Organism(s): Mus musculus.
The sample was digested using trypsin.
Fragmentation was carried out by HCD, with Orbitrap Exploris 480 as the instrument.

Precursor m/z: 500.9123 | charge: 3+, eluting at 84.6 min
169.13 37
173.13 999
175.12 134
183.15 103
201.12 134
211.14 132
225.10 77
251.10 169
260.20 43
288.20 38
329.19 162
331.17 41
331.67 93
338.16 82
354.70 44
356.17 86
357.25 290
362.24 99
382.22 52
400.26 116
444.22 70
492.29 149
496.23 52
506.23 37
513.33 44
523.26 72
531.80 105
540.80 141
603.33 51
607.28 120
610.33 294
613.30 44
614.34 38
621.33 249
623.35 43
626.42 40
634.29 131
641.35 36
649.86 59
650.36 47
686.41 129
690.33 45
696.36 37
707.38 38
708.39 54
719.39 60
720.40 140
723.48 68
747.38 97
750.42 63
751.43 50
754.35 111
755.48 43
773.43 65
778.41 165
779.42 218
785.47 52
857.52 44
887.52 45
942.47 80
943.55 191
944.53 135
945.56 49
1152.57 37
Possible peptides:
1) SRDFQLFYDGPR: 90%
Mods: none
Elemental formula: C68H97N19O20
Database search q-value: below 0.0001
Source protein: Interferon regulatory factor 5 (Irf5, P56477)
Protein positions: 97-108
Taxon: Mus musculus
Fragment annotation: [(175.12, "y1+"), (329.19, "y3+"), (444.22, "y4+"), (607.28, "y5+"), (754.35, "y6+"), (506.23, "b4+"), (634.29, "b5+"), (747.38, "b6+"), (331.17, "a3+"), (719.39, "a6+")]